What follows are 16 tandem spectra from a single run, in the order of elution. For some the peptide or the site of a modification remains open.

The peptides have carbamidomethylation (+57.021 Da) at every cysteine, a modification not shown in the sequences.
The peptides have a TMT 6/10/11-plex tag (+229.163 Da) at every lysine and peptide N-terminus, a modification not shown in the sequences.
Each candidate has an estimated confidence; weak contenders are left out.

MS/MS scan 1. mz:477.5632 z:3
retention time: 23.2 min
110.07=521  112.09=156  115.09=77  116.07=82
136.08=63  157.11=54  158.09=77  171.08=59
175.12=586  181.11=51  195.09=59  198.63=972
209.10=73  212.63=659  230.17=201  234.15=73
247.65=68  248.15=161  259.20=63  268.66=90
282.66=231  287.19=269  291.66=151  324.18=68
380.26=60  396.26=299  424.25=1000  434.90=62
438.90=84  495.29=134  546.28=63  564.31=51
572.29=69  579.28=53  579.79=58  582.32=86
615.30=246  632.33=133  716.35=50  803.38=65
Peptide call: GHASTSS(+79.97)YRR, probability 50%; or GHASTS(+79.97)SYRR, probability 25%; or GHAST(+79.97)SSYRR, probability 15%
Taxon: Homo sapiens; Observed mass: 1429.668 Da
Ions assigned (first sequence):
110.07=521(imm H)  112.09=156(imm R-NH3)  115.09=77(?)  116.07=82(?)
136.08=63(imm Y)  157.11=54(y1-H2O)  158.09=77(y1-NH3)  171.08=59(?)
175.12=586(y1)  181.11=51(internal HA-CO)  195.09=59(?)  198.63=972(?)
209.10=73(internal HA)  212.63=659(b2++)  230.17=201(intact tag)  234.15=73(?)
247.65=68(y3++)  248.15=161(b3++)  259.20=63(a1)  268.66=90(?)
282.66=231(b4-H2O++)  287.19=269(b1)  291.66=151(b4++)  324.18=68(?)
380.26=60(?)  396.26=299(a2)  424.25=1000(b2)  434.90=62(?)
438.90=84(?)  495.29=134(b3)  546.28=63(?)  564.31=51(b4-H2O)
572.29=69(?)  579.28=53(?)  579.79=58(b9-H3PO4++)  582.32=86(b4)
615.30=246(?)  632.33=133(?)  716.35=50(?)  803.38=65(?)

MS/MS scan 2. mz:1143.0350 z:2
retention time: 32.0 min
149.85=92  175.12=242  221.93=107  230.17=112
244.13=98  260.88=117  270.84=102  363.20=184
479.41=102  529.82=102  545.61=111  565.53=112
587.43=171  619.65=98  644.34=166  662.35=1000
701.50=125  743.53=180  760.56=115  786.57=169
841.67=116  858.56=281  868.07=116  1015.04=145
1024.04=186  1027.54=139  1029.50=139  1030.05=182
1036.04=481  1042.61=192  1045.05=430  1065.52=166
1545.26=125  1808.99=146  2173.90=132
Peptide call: KRDS(+79.97)DAGSST(+79.97)PTTSTR, probability 70%
Observed mass: 2284.055 Da
Ions assigned:
149.85=92(?)  175.12=242(y1)  221.93=107(?)  230.17=112(intact tag)
244.13=98(?)  260.88=117(?)  270.84=102(?)  363.20=184(y3)
479.41=102(?)  529.82=102(?)  545.61=111(?)  565.53=112(?)
587.43=171(b1)  619.65=98(?)  644.34=166(y6-H2O)  662.35=1000(y6)
701.50=125(?)  743.53=180(b2)  760.56=115(?)  786.57=169(?)
841.67=116(?)  858.56=281(b3)  868.07=116(?)  1015.04=145(?)
1024.04=186(?)  1027.54=139(?)  1029.50=139(?)  1030.05=182(?)
1036.04=481(?)  1042.61=192(b5-H3PO4)  1045.05=430(?)  1065.52=166(?)
1545.26=125(?)  1808.99=146(?)  2173.90=132(?)

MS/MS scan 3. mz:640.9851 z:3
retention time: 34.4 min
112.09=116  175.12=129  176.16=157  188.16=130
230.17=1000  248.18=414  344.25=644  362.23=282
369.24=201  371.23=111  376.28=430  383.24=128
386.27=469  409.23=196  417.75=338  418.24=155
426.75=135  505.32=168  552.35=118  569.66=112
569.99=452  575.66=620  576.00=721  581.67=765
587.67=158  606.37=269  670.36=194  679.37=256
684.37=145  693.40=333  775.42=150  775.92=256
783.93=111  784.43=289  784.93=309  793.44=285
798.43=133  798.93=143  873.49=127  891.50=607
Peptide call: RPS(+79.97)GRS(+79.97)PTSTEK, probability 30%; or RPS(+79.97)GRSPT(+79.97)STEK, probability 30%; or RPSGRS(+79.97)PT(+79.97)STEK, probability 20%; or RPS(+79.97)GRSPTS(+79.97)TEK, probability 5%
Taxon: Homo sapiens; Observed mass: 1919.933 Da
Ions assigned (first sequence):
112.09=116(imm R-NH3)  175.12=129(?)  176.16=157(?)  188.16=130(?)
230.17=1000(intact tag)  248.18=414(?)  344.25=644(?)  362.23=282(?)
369.24=201(?)  371.23=111(?)  376.28=430(y1)  383.24=128(b5-H3PO4++)
386.27=469(b1)  409.23=196(?)  417.75=338(?)  418.24=155(?)
426.75=135(?)  505.32=168(y2)  552.35=118(b3-H3PO4)  569.66=112(?)
569.99=452(?)  575.66=620(?)  576.00=721(?)  581.67=765(?)
587.67=158(?)  606.37=269(y3)  670.36=194(?)  679.37=256(?)
684.37=145(?)  693.40=333(y4)  775.42=150(?)  775.92=256(?)
783.93=111(?)  784.43=289(?)  784.93=309(?)  793.44=285(?)
798.43=133(?)  798.93=143(?)  873.49=127(y6-H2O)  891.50=607(y6)

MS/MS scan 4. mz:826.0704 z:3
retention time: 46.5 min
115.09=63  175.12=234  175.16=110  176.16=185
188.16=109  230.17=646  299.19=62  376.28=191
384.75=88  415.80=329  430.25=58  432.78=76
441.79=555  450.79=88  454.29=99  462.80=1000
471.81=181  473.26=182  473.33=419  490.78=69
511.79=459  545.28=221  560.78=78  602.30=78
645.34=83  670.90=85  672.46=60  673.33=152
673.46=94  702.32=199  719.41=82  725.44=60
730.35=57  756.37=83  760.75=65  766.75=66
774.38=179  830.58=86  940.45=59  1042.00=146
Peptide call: AEDGATPS(+79.97)PSNET(+79.97)PKK, probability 70%; or AEDGATPS(+79.97)PS(+79.97)NETPKK, probability 25%
Taxon: Homo sapiens; Observed mass: 2475.189 Da
Ions assigned (first sequence):
115.09=63(?)  175.12=234(?)  175.16=110(?)  176.16=185(?)
188.16=109(?)  230.17=646(intact tag)  299.19=62(?)  376.28=191(y1)
384.75=88(?)  415.80=329(y3++)  430.25=58(b2)  432.78=76(?)
441.79=555(?)  450.79=88(?)  454.29=99(?)  462.80=1000(?)
471.81=181(?)  473.26=182(?)  473.33=419(?)  490.78=69(?)
511.79=459(?)  545.28=221(b3)  560.78=78(?)  602.30=78(b4)
645.34=83(a5)  670.90=85(y8-H3PO4++)  672.46=60(?)  673.33=152(b5)
673.46=94(?)  702.32=199(?)  719.41=82(?)  725.44=60(?)
730.35=57(?)  756.37=83(b6-H2O)  760.75=65(?)  766.75=66(?)
774.38=179(b6)  830.58=86(y3)  940.45=59(b8-H3PO4)  1042.00=146(?)

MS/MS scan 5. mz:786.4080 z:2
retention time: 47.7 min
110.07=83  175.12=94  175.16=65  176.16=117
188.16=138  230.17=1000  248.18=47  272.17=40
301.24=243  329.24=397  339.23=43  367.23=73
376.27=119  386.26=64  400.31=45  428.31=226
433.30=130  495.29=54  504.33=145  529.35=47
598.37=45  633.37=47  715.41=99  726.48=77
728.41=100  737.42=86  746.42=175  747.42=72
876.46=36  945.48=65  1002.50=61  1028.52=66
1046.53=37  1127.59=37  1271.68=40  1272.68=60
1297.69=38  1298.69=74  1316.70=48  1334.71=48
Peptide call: VVTS(+79.97)ENEAGK, probability 99%
Theoretical neutral mass: 1570.8009 Da; Precursor error: +0.3 ppm; Matched intensity: 61%; Taxon: Homo sapiens; Observed mass: 1570.801 Da
Ions assigned:
110.07=83(?)  175.12=94(?)  175.16=65(?)  176.16=117(?)
188.16=138(?)  230.17=1000(intact tag)  248.18=47(?)  272.17=40(?)
301.24=243(a1)  329.24=397(b1)  339.23=43(?)  367.23=73(?)
376.27=119(y1)  386.26=64(?)  400.31=45(a2)  428.31=226(b2)
433.30=130(y2)  495.29=54(?)  504.33=145(y3)  529.35=47(b3)
598.37=45(b4-H3PO4)  633.37=47(y4)  715.41=99(?)  726.48=77(?)
728.41=100(?)  737.42=86(prec-H3PO4++)  746.42=175(?)  747.42=72(y5)
876.46=36(y6)  945.48=65(y7-H3PO4)  1002.50=61(?)  1028.52=66(?)
1046.53=37(y8-H3PO4)  1127.59=37(?)  1271.68=40(?)  1272.68=60(?)
1297.69=38(?)  1298.69=74(?)  1316.70=48(?)  1334.71=48(?)

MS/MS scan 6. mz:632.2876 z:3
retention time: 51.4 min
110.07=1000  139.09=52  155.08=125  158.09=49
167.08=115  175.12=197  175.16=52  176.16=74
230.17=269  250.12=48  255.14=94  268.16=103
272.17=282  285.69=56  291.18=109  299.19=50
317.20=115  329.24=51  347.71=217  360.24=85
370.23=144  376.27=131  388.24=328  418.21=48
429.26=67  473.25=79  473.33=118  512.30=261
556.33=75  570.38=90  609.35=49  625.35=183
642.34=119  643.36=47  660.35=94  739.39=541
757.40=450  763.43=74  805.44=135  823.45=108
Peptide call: SAPASPT(+79.97)HPGLMS(+79.97)PR, probability 45%; or SAPAS(+79.97)PT(+79.97)HPGLMSPR, probability 35%; or SAPAS(+79.97)PTHPGLMS(+79.97)PR, probability 15%
Taxon: Homo sapiens; Observed mass: 1893.841 Da
Ions assigned (first sequence):
110.07=1000(imm H)  139.09=52(?)  155.08=125(internal PG)  158.09=49(y1-NH3)
167.08=115(?)  175.12=197(y1)  175.16=52(?)  176.16=74(?)
230.17=269(intact tag)  250.12=48(?)  255.14=94(y2-NH3)  268.16=103(internal PGL)
272.17=282(y2)  285.69=56(?)  291.18=109(?)  299.19=50(?)
317.20=115(b1)  329.24=51(?)  347.71=217(?)  360.24=85(a2)
370.23=144(b2-H2O)  376.27=131(?)  388.24=328(b2)  418.21=48(?)
429.26=67(?)  473.25=79(?)  473.33=118(?)  512.30=261(?)
556.33=75(b4)  570.38=90(?)  609.35=49(?)  625.35=183(b5-H2O)
642.34=119(y6-H3PO4)  643.36=47(b5)  660.35=94(?)  739.39=541(y7-H3PO4)
757.40=450(?)  763.43=74(?)  805.44=135(?)  823.45=108(b7-H3PO4)

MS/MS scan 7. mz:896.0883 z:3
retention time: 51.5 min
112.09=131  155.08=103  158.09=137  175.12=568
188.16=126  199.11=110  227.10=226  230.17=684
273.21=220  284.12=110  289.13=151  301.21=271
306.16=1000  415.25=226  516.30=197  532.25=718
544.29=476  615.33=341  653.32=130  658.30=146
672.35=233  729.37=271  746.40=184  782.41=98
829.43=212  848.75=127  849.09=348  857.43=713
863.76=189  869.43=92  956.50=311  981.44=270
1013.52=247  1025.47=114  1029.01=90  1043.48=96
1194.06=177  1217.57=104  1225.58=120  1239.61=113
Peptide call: ANEAGGQVGPEAPRPPETS(+79.97)PEMR, probability 90%; or ANEAGGQVGPEAPRPPET(+79.97)SPEMR, probability 5%
Theoretical neutral mass: 2685.2421 Da; Precursor error: +0.4 ppm; Matched intensity: 79%; Taxon: Homo sapiens; Observed mass: 2685.243 Da
Ions assigned (first sequence):
112.09=131(imm R-NH3)  155.08=103(internal GP)  158.09=137(y1-NH3)  175.12=568(y1)
188.16=126(?)  199.11=110(internal PE-CO)  227.10=226(internal PE)  230.17=684(intact tag)
273.21=220(a1)  284.12=110(internal GPE)  289.13=151(y2-NH3)  301.21=271(b1)
306.16=1000(y2)  415.25=226(b2)  516.30=197(a3)  532.25=718(y4)
544.29=476(b3)  615.33=341(b4)  653.32=130(?)  658.30=146(?)
672.35=233(b5)  729.37=271(b6)  746.40=184(?)  782.41=98(b14++)
829.43=212(a7)  848.75=127(?)  849.09=348(?)  857.43=713(b7)
863.76=189(?)  869.43=92(?)  956.50=311(b8)  981.44=270(?)
1013.52=247(b9)  1025.47=114(y9-H3PO4)  1029.01=90(b19-H3PO4++)  1043.48=96(?)
1194.06=177(?)  1217.57=104(?)  1225.58=120(?)  1239.61=113(b11)

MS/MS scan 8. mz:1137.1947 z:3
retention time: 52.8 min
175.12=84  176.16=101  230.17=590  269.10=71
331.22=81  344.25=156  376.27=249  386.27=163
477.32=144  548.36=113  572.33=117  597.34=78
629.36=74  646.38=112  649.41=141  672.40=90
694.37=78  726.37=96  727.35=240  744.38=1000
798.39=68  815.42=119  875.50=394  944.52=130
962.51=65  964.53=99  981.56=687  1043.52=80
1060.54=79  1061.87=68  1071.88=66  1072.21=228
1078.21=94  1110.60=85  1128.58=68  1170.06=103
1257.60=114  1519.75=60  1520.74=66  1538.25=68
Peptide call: RGEGDAPFS(+79.97)EPGTTSTQRPSS(+79.97)PETATK, probability 45%; or RGEGDAPFSEPGTTS(+79.97)TQRPSS(+79.97)PETATK, probability 10%; or RGEGDAPFSEPGT(+79.97)TSTQRPSS(+79.97)PETATK, probability 10%; or RGEGDAPFSEPGTT(+79.97)STQRPSS(+79.97)PETATK, probability 10%
Observed mass: 3408.562 Da
Ions assigned (first sequence):
175.12=84(?)  176.16=101(?)  230.17=590(intact tag)  269.10=71(?)
331.22=81(?)  344.25=156(?)  376.27=249(y1)  386.27=163(b1)
477.32=144(y2)  548.36=113(y3)  572.33=117(b3)  597.34=78(?)
629.36=74(b4)  646.38=112(?)  649.41=141(y4)  672.40=90(?)
694.37=78(?)  726.37=96(b5-H2O)  727.35=240(b5-NH3)  744.38=1000(b5)
798.39=68(b6-NH3)  815.42=119(b6)  875.50=394(y6)  944.52=130(y7-H3PO4)
962.51=65(?)  964.53=99(?)  981.56=687(?)  1043.52=80(?)
1060.54=79(?)  1061.87=68(?)  1071.88=66(?)  1072.21=228(?)
1078.21=94(?)  1110.60=85(?)  1128.58=68(?)  1170.06=103(?)
1257.60=114(b10-H3PO4)  1519.75=60(?)  1520.74=66(?)  1538.25=68(?)

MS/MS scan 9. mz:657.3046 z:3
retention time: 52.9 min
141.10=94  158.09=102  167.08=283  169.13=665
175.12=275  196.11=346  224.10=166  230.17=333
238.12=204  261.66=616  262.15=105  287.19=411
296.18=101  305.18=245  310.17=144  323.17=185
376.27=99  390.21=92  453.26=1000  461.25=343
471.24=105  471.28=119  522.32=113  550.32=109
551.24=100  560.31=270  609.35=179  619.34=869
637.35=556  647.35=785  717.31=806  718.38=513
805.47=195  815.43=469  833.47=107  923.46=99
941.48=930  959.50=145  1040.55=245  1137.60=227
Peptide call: GPS(+79.97)PSPVGS(+79.97)PASVAQSR, probability 90%; or GPSPS(+79.97)PVGS(+79.97)PASVAQSR, probability 10%
Theoretical neutral mass: 1968.8910 Da; Precursor error: +0.5 ppm; Matched intensity: 62%; Taxon: Homo sapiens; Observed mass: 1968.892 Da
Ions assigned (first sequence):
141.10=94(?)  158.09=102(y1-NH3)  167.08=283(?)  169.13=665(?)
175.12=275(y1)  196.11=346(?)  224.10=166(?)  230.17=333(intact tag)
238.12=204(?)  261.66=616(?)  262.15=105(y2)  287.19=411(b1)
296.18=101(?)  305.18=245(?)  310.17=144(?)  323.17=185(?)
376.27=99(?)  390.21=92(y3)  453.26=1000(b3-H3PO4)  461.25=343(y4)
471.24=105(y10-H3PO4++)  471.28=119(?)  522.32=113(?)  550.32=109(b4-H3PO4)
551.24=100(b3)  560.31=270(y5)  609.35=179(?)  619.34=869(?)
637.35=556(b5-H3PO4)  647.35=785(y6)  717.31=806(b5-H2O)  718.38=513(y7)
805.47=195(?)  815.43=469(y8)  833.47=107(b7-H3PO4)  923.46=99(?)
941.48=930(y10-H3PO4)  959.50=145(?)  1040.55=245(y11-H3PO4)  1137.60=227(y12-H3PO4)

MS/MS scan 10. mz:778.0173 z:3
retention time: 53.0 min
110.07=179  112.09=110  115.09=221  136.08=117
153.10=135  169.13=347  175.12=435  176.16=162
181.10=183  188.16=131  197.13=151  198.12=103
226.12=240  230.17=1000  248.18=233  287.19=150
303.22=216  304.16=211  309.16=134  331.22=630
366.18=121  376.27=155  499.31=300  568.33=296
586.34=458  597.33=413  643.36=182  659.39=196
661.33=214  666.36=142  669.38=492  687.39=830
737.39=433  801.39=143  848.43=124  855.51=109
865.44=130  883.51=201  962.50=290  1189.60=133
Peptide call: TPASTPVSGT(+79.97)PQAS(+79.97)PM(+15.99)IER, probability 75%; or TPASTPVS(+79.97)GTPQAS(+79.97)PM(+15.99)IER, probability 15%
Taxon: Homo sapiens; Observed mass: 2331.030 Da
Ions assigned (first sequence):
110.07=179(?)  112.09=110(imm R-NH3)  115.09=221(?)  136.08=117(?)
153.10=135(?)  169.13=347(internal PV-CO)  175.12=435(y1)  176.16=162(?)
181.10=183(?)  188.16=131(?)  197.13=151(internal PV)  198.12=103(internal PQ-CO)
226.12=240(internal PQ)  230.17=1000(intact tag)  248.18=233(?)  287.19=150(?)
303.22=216(a1)  304.16=211(y2)  309.16=134(?)  331.22=630(b1)
366.18=121(?)  376.27=155(?)  499.31=300(b3)  568.33=296(b4-H2O)
586.34=458(b4)  597.33=413(y5-CH4SO)  643.36=182(?)  659.39=196(a5)
661.33=214(y5)  666.36=142(?)  669.38=492(b5-H2O)  687.39=830(b5)
737.39=433(?)  801.39=143(y7-H3PO4)  848.43=124(?)  855.51=109(a7)
865.44=130(?)  883.51=201(b7)  962.50=290(?)  1189.60=133(?)

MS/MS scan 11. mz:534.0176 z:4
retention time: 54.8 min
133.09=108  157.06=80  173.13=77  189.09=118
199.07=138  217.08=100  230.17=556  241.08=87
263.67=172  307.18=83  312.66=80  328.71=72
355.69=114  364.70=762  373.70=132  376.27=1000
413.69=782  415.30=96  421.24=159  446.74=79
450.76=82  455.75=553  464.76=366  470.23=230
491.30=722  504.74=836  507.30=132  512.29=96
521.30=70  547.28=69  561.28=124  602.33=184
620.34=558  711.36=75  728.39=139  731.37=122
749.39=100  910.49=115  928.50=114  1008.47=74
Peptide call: RAS(+79.97)SDLSIASSEEDK, probability 95%
Theoretical neutral mass: 2132.0404 Da; Precursor error: +0.4 ppm; Matched intensity: 79%; Taxon: Homo sapiens; Observed mass: 2132.041 Da
Ions assigned:
133.09=108(?)  157.06=80(?)  173.13=77(?)  189.09=118(internal SE-CO)
199.07=138(internal SE-H2O)  217.08=100(internal SE)  230.17=556(intact tag)  241.08=87(?)
263.67=172(b3-H3PO4++)  307.18=83(b4-H3PO4++)  312.66=80(b3++)  328.71=72(?)
355.69=114(?)  364.70=762(b5-H3PO4++)  373.70=132(?)  376.27=1000(y1)
413.69=782(b5++)  415.30=96(?)  421.24=159(b6-H3PO4++)  446.74=79(?)
450.76=82(?)  455.75=553(?)  464.76=366(b7-H3PO4++)  470.23=230(b6++)
491.30=722(y2)  504.74=836(b7-H2O++)  507.30=132(?)  512.29=96(?)
521.30=70(b8-H3PO4++)  547.28=69(?)  561.28=124(b8-H2O++)  602.33=184(y3-H2O)
620.34=558(y3)  711.36=75(?)  728.39=139(b5-H3PO4)  731.37=122(y4-H2O)
749.39=100(y4)  910.49=115(?)  928.50=114(b7-H3PO4)  1008.47=74(b7-H2O)

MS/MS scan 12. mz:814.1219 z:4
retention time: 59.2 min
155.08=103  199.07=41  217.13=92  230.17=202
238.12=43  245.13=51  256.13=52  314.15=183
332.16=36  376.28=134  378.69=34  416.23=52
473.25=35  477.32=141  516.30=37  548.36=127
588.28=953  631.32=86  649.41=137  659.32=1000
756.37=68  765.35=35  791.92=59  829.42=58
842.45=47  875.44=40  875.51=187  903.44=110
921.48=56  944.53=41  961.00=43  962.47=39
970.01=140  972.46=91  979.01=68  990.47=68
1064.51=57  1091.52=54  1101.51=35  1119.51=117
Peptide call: GEGDAPFSEPGTTSTQRPS(+79.97)S(+79.97)PETATK, probability 20%; or GEGDAPFSEPGTTS(+79.97)TQRPSS(+79.97)PETATK, probability 20%; or GEGDAPFSEPGTTST(+79.97)QRPSS(+79.97)PETATK, probability 15%; or GEGDAPFSEPGTT(+79.97)STQRPSS(+79.97)PETATK, probability 15%
Observed mass: 3252.458 Da
Ions assigned (first sequence):
155.08=103(internal PG)  199.07=41(?)  217.13=92(internal PF-CO)  230.17=202(intact tag)
238.12=43(internal PGT-H2O)  245.13=51(internal PF)  256.13=52(internal PGT)  314.15=183(internal PFS-H2O)
332.16=36(internal PFS)  376.28=134(y1)  378.69=34(?)  416.23=52(b2)
473.25=35(b3)  477.32=141(y2)  516.30=37(?)  548.36=127(y3)
588.28=953(b4)  631.32=86(a5)  649.41=137(y4)  659.32=1000(b5)
756.37=68(b6)  765.35=35(?)  791.92=59(?)  829.42=58(?)
842.45=47(?)  875.44=40(a7)  875.51=187(y6)  903.44=110(b7)
921.48=56(?)  944.53=41(y7-H3PO4)  961.00=43(?)  962.47=39(?)
970.01=140(?)  972.46=91(b8-H2O)  979.01=68(?)  990.47=68(b8)
1064.51=57(?)  1091.52=54(a9)  1101.51=35(b9-H2O)  1119.51=117(b9)

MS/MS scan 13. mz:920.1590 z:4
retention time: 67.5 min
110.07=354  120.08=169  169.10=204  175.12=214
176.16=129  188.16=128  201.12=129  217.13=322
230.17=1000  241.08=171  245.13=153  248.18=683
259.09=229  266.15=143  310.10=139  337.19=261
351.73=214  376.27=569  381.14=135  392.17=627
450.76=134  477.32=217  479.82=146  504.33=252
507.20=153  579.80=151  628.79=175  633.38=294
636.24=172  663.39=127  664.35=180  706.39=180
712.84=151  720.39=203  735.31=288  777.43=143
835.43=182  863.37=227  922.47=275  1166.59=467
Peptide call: KDS(+79.97)EEEVS(+79.97)LLGSQDIEEGNHQVEDGCR, probability 70%; or KDS(+79.97)EEEVSLLGS(+79.97)QDIEEGNHQVEDGCR, probability 20%
Taxon: Homo sapiens; Observed mass: 3676.607 Da
Ions assigned (first sequence):
110.07=354(imm H)  120.08=169(?)  169.10=204(?)  175.12=214(y1)
176.16=129(?)  188.16=128(?)  201.12=129(?)  217.13=322(?)
230.17=1000(intact tag)  241.08=171(?)  245.13=153(?)  248.18=683(?)
259.09=229(?)  266.15=143(?)  310.10=139(?)  337.19=261(?)
351.73=214(b2++)  376.27=569(?)  381.14=135(?)  392.17=627(y3)
450.76=134(b4-H3PO4++)  477.32=217(?)  479.82=146(?)  504.33=252(?)
507.20=153(y4)  579.80=151(b6-H3PO4++)  628.79=175(b6++)  633.38=294(?)
636.24=172(y5)  663.39=127(?)  664.35=180(?)  706.39=180(?)
712.84=151(b8-H3PO4++)  720.39=203(?)  735.31=288(y6)  777.43=143(?)
835.43=182(?)  863.37=227(y7)  922.47=275(?)  1166.59=467(?)

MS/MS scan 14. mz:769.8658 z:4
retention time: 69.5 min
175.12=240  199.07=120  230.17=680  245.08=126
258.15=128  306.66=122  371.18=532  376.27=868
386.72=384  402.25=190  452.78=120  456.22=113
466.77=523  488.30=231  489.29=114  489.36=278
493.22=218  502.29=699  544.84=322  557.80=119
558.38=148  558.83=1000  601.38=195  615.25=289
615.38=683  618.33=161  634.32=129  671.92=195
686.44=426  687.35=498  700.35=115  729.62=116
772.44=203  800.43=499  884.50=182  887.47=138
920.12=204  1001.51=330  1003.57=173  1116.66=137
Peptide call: SKEEAIIIVEDEDEDERES(+79.97)M(+15.99)R, probability 90%
Theoretical neutral mass: 3075.4361 Da; Precursor error: -0.7 ppm; Matched intensity: 40%; Taxon: Homo sapiens; Observed mass: 3075.434 Da
Ions assigned:
175.12=240(y1)  199.07=120(?)  230.17=680(intact tag)  245.08=126(y3++)
258.15=128(y2-CH4SO)  306.66=122(?)  371.18=532(?)  376.27=868(?)
386.72=384(?)  402.25=190(b3++)  452.78=120(?)  456.22=113(?)
466.77=523(b4++)  488.30=231(?)  489.29=114(?)  489.36=278(?)
493.22=218(?)  502.29=699(b5++)  544.84=322(?)  557.80=119(?)
558.38=148(?)  558.83=1000(b6++)  601.38=195(?)  615.25=289(?)
615.38=683(b7++)  618.33=161(?)  634.32=129(?)  671.92=195(b8++)
686.44=426(?)  687.35=498(?)  700.35=115(?)  729.62=116(?)
772.44=203(?)  800.43=499(?)  884.50=182(?)  887.47=138(?)
920.12=204(?)  1001.51=330(?)  1003.57=173(b5)  1116.66=137(b6)

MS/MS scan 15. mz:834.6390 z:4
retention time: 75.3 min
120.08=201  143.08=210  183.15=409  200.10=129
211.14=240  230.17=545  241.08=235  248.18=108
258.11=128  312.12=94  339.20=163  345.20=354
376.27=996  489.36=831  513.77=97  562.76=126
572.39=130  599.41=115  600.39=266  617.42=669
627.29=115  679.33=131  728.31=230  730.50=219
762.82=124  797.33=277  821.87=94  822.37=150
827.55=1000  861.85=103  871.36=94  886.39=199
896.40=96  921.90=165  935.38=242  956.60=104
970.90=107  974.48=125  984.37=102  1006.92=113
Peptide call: DIRS(+79.97)DVEESDS(+79.97)SEEAAAAQEPLQLK, probability 85%; or DIRS(+79.97)DVEESDSS(+79.97)EEAAAAQEPLQLK, probability 10%
Theoretical neutral mass: 3334.5261 Da; Precursor error: +0.3 ppm; Matched intensity: 79%; Taxon: Homo sapiens; Observed mass: 3334.527 Da
Ions assigned (first sequence):
120.08=201(?)  143.08=210(internal AA)  183.15=409(internal PL-CO)  200.10=129(internal AQ)
211.14=240(internal PL)  230.17=545(intact tag)  241.08=235(?)  248.18=108(?)
258.11=128(internal QE)  312.12=94(?)  339.20=163(internal PLQ)  345.20=354(b1)
376.27=996(y1)  489.36=831(y2)  513.77=97(b7-H3PO4++)  562.76=126(b7++)
572.39=130(?)  599.41=115(y3-H2O)  600.39=266(y3-NH3)  617.42=669(y3)
627.29=115(b8++)  679.33=131(b10-H3PO4++)  728.31=230(b10++)  730.50=219(y4)
762.82=124(b11-H3PO4++)  797.33=277(?)  821.87=94(?)  822.37=150(?)
827.55=1000(y5)  861.85=103(?)  871.36=94(?)  886.39=199(?)
896.40=96(b5)  921.90=165(?)  935.38=242(b14-H3PO4++)  956.60=104(y6)
970.90=107(b15-H3PO4++)  974.48=125(?)  984.37=102(b14++)  1006.92=113(?)

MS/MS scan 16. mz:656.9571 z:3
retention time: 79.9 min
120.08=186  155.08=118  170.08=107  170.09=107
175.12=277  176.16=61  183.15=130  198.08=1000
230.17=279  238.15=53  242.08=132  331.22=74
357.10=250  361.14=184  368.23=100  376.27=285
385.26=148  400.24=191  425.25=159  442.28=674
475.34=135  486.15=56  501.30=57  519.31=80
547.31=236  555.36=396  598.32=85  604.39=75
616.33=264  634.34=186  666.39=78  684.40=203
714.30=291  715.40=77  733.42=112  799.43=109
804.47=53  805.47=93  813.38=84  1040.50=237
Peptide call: TS(+79.97)FSVGS(+79.97)DDELGPIR, probability 95%
Theoretical neutral mass: 1967.8482 Da; Precursor error: +0.7 ppm; Matched intensity: 54%; Taxon: Homo sapiens; Observed mass: 1967.849 Da
Ions assigned:
120.08=186(imm F)  155.08=118(internal GP)  170.08=107(?)  170.09=107(?)
175.12=277(y1)  176.16=61(?)  183.15=130(?)  198.08=1000(?)
230.17=279(intact tag)  238.15=53(?)  242.08=132(?)  331.22=74(b1)
357.10=250(?)  361.14=184(?)  368.23=100(y3-NH3)  376.27=285(?)
385.26=148(y3)  400.24=191(b2-H3PO4)  425.25=159(y4-NH3)  442.28=674(y4)
475.34=135(?)  486.15=56(?)  501.30=57(?)  519.31=80(?)
547.31=236(b3-H3PO4)  555.36=396(y5)  598.32=85(?)  604.39=75(?)
616.33=264(?)  634.34=186(b4-H3PO4)  666.39=78(y6-H2O)  684.40=203(y6)
714.30=291(b4-H2O)  715.40=77(?)  733.42=112(?)  799.43=109(y7)
804.47=53(?)  805.47=93(?)  813.38=84(b5-H2O)  1040.50=237(y10-H3PO4)

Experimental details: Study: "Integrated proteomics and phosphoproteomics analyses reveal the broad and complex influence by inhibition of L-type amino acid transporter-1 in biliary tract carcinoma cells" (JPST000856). This sample is of Homo sapiens origin. Sample conditions: strain: KKU-213; material: biliary tract cancer cells; extract: IMAC phosphopeptide enrichment. The digestion used trypsin. MS/MS acquired on Q Exactive.